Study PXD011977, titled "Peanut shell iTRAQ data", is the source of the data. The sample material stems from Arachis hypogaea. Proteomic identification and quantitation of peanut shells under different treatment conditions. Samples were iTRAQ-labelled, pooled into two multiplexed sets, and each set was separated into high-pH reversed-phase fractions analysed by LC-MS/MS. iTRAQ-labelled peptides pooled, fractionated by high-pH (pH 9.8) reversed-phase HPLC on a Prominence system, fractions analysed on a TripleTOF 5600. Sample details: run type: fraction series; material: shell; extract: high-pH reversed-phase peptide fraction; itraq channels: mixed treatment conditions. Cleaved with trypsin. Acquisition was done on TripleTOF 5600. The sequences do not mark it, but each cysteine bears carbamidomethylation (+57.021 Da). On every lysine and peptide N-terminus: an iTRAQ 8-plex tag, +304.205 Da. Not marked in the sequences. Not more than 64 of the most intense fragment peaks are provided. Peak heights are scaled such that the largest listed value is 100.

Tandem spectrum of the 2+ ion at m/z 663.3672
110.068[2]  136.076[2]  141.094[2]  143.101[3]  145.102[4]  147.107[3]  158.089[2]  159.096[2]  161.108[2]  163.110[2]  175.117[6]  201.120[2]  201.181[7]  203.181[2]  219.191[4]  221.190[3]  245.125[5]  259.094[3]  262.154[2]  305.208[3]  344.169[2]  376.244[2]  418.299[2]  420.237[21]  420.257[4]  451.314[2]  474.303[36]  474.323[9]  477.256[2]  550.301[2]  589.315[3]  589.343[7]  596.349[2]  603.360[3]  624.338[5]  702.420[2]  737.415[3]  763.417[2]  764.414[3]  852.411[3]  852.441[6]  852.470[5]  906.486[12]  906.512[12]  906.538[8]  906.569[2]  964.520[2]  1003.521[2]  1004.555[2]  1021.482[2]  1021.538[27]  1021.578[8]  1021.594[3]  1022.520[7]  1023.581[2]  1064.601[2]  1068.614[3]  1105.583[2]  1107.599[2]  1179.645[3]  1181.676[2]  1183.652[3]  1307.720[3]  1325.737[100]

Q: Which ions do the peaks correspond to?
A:
  175.12 y1
  262.15 y2
  474.30 y4
  702.42 y6
  906.51 y8
  420.24 b1
  477.26 b2
  624.34 b3
  737.42 b4
  852.44 b5
  1064.60 b7
  245.13 y2-NH3
  1325.74 precursor

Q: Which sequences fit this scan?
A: N[+0.9840]GFIN[+0.9840]LVSR 99%

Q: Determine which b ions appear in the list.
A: b1, b2, b3, b4, b5 and b7.